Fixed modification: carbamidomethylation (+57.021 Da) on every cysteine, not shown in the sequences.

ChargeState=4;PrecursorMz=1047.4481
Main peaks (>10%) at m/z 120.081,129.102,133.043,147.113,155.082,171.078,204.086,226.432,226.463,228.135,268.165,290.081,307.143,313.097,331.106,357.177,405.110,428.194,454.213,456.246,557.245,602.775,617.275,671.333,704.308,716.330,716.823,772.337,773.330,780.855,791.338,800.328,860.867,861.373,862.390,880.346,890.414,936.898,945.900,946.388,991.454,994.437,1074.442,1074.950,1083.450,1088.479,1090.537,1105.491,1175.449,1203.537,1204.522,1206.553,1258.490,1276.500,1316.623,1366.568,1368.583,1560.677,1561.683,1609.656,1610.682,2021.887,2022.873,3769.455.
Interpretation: LNEVSQKCEDIDECSTIPGICEGGECTNTVSSYFCK
Estimated probability: 0.99
Other contenders: none
PTMs: only the fixed ones; Precursor mass error: +1.2 ppm; Intensity explained: 71%; Bond coverage: 23 of 35; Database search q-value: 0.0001; From protein: Fibrillin-1 (FBN1, P35555); Protein positions: 279-314; Organism: Homo sapiens; Stretches of unproven order: L1-N2, S5-Q6, K7-D10, S15-I17, P18-G19, I20-E22, G23-E25
Labelled peaks:
m/z 120.08: imm. F
m/z 129.10: y(1)-H2O
m/z 133.04: imm. C(cam)
m/z 147.11: y(1)
m/z 155.08: internal PG
m/z 228.14: b(2)
m/z 268.17: internal IPG
m/z 290.08: internal CE
m/z 307.14: y(2)
m/z 357.18: b(3)
m/z 405.11: internal CED
m/z 428.19: internal PGIC
m/z 454.21: y(3)
m/z 456.25: b(4)
m/z 617.28: y(4)
m/z 671.33: b(6)
m/z 704.31: y(5)
m/z 716.33: b(12) 2+
m/z 772.34: b(13)-NH3 2+
m/z 773.33: y(6)-H2O
m/z 780.86: b(13) 2+
m/z 791.34: y(6)
m/z 860.87: b(14) 2+
m/z 861.37: b(14) 2+ isotope
m/z 890.41: y(7)
m/z 945.90: b(16)-H2O 2+
m/z 946.39: b(16)-NH3 2+
m/z 991.45: y(8)
m/z 1074.44: y(19)-H2O 2+
m/z 1074.95: y(19)-NH3 2+
m/z 1083.45: y(19) 2+
m/z 1088.48: b(19) 2+
m/z 1105.49: y(9)
m/z 1203.54: b(10)
m/z 1206.55: y(10)
m/z 1316.62: b(11)
m/z 1366.57: y(11)
m/z 1560.68: b(13)
m/z 1561.68: b(13) isotope
m/z 1609.66: y(14)
m/z 2021.89: b(17)

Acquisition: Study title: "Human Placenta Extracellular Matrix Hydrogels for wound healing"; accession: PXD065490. The analysed material came from Homo sapiens. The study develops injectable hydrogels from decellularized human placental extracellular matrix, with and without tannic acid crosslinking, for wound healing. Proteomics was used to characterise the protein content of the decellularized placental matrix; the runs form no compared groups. Experimental condition: material: decellularized placental extracellular matrix. The digestion used trypsin. Spectra from Orbitrap Exploris 480.